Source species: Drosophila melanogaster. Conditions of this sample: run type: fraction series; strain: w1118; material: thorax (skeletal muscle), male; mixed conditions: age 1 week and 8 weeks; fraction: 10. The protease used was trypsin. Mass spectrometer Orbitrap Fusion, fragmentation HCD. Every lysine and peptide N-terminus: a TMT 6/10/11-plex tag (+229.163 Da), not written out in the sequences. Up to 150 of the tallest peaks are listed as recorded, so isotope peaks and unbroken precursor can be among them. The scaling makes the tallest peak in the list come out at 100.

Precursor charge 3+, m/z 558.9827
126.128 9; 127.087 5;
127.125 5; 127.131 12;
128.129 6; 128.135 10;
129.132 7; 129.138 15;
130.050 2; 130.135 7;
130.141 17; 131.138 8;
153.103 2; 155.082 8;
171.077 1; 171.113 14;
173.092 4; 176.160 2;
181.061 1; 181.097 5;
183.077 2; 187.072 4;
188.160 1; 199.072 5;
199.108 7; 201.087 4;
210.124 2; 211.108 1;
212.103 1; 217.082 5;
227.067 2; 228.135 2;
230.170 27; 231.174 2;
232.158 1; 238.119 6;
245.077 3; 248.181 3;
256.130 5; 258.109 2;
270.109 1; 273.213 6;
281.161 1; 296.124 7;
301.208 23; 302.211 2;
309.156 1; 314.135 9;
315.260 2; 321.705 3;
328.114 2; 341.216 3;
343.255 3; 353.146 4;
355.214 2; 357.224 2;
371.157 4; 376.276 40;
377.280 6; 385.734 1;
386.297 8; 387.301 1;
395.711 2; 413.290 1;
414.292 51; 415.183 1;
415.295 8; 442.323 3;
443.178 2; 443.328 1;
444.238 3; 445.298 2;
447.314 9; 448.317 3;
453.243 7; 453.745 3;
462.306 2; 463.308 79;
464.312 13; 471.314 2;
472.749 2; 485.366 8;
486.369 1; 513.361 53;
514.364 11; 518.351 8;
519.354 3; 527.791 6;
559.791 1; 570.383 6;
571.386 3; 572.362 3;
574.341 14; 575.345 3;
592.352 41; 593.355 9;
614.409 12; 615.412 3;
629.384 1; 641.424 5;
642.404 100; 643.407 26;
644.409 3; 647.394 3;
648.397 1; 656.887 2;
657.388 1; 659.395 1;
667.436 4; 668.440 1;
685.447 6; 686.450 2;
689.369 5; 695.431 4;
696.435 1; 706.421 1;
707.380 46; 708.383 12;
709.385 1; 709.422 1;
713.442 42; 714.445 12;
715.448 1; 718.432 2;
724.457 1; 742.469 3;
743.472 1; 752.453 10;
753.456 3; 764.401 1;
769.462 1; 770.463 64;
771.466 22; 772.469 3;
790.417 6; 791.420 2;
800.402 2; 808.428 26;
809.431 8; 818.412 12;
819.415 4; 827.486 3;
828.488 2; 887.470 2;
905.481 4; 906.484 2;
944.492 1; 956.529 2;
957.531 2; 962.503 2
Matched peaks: 376.276 y1 | 463.308 y2 | 232.158 y2++ | 592.352 y3 | 707.380 y4 | 808.428 y5 | 905.481 y6 | 453.243 y6++ | 962.503 y7 | 301.208 b1 | 414.292 b2 | 513.361 b3 | 642.404 b4 | 713.442 b5 | 770.463 b6 | 445.298 y2-H2O | 574.341 y3-H2O | 689.369 y4-H2O | 790.417 y5-H2O | 395.711 y5-H2O++ | 887.470 y6-H2O | 444.238 y6-H2O++ | 944.492 y7-H2O | 472.749 y7-H2O++ | 695.431 b5-H2O | 752.453 b6-H2O | 273.213 a1 | 386.297 a2 | 485.366 a3 | 614.409 a4 | 685.447 a5 | 742.469 a6 | 127.087 internal GP-CO | 155.082 internal GP | 171.113 internal PT-CO | 173.092 internal EA-CO | 181.097 internal PT-H2O | 183.077 internal EA-H2O | 199.072 internal TD-H2O | 199.108 internal PT | 201.087 internal EA | 217.082 internal TD | 227.067 internal DE-H2O | 238.119 internal GPT-H2O | 245.077 internal DE | 256.130 internal GPT | 258.109 internal EAG | 296.124 internal PTD-H2O | 314.135 internal PTD | 371.157 internal GPTD | 443.178 internal PTDE | 230.170 whole tag | 126.128 reporter | 127.125 reporter | 127.131 reporter | 128.129 reporter | 128.135 reporter | 129.132 reporter | 129.138 reporter | 130.135 reporter | 130.141 reporter | 131.138 reporter | 231.174 whole tag isotope | 302.211 b1 isotope | 377.280 y1 isotope | 387.301 a2 isotope | 415.295 b2 isotope | 453.745 y6++ isotope | 464.312 y2 isotope | 486.369 a3 isotope | 514.364 b3 isotope | 575.345 y3-H2O isotope | 593.355 y3 isotope | 615.412 a4 isotope | 643.407 b4 isotope | 644.409 b4 2nd isotope | 686.450 a5 isotope | 696.435 b5-H2O isotope | 708.383 y4 isotope | 709.385 y4 2nd isotope | 714.445 b5 isotope | 715.448 b5 2nd isotope | 743.472 a6 isotope | 753.456 b6-H2O isotope | 771.466 b6 isotope | 772.469 b6 2nd isotope | 791.420 y5-H2O isotope | 809.431 y5 isotope | 906.484 y6 isotope
Assignment: ALVEAGPTDESK
ID confidence: firm
Precursor error: +1.3 ppm
Bond coverage: 11 of 11
From protein: 3-hydroxyisobutyryl-CoA hydrolase, mitochondrial (Hibch, Q86BP1)
Neutral mass: 1673.926 Da